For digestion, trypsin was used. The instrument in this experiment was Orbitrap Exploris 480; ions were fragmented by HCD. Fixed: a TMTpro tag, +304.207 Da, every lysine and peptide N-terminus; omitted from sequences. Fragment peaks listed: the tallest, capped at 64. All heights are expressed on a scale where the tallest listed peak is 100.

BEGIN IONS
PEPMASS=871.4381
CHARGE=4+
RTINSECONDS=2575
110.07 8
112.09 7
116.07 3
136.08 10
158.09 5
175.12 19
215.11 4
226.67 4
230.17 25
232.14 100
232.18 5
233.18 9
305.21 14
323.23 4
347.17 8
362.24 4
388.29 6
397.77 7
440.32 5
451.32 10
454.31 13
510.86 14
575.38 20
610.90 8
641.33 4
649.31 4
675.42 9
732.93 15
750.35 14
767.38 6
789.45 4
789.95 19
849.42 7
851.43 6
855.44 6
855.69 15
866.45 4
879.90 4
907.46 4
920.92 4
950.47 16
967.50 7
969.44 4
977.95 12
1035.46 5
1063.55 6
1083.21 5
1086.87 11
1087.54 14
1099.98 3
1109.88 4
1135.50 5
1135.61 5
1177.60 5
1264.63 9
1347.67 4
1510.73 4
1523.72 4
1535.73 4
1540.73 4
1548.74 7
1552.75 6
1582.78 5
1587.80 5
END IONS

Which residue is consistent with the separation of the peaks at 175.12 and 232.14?
The gap equals 57.02 and corresponds to glycine (G), which has a residue mass of 57.02.

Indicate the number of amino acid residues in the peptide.
Number of residues: 25.

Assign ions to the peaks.
232.14: y2
575.38: b5^2+
789.95: b9^2+
175.12: y1
950.47: y8-NH3
732.93: b8^2+
855.69: precursor-CH4SO^4+ iso1
750.35: y6-NH3
510.86: b4^2+
305.21: whole tag
454.31: b3^2+
136.08: Y immonium
675.42: b7^2+
1264.63: y11-NH3
347.17: y3
610.90: b6^2+
849.42: y7-NH3
112.09: R-NH3 immonium
967.50: y8
397.77: b2^2+
1063.55: y9-NH3
1552.75: y24-NH3^2+
855.44: precursor-CH4SO^4+
767.38: y6
1177.60: y10-NH3
158.09: y1-NH3
866.45: y7
1523.72: y13-NH3
649.31: y5-NH3
215.11: y2-NH3
362.24: b1
641.33: y11^2+

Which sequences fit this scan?
GKLIEAEDNM(ox)NCQMSNITVTYRDGR - fairly confident; or GKLIEAEDNMNCQM(ox)SNITVTYRDGR - doubtful

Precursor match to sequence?
Using the theoretical m/z of 871.4385, one obtains an error of -0.5 ppm.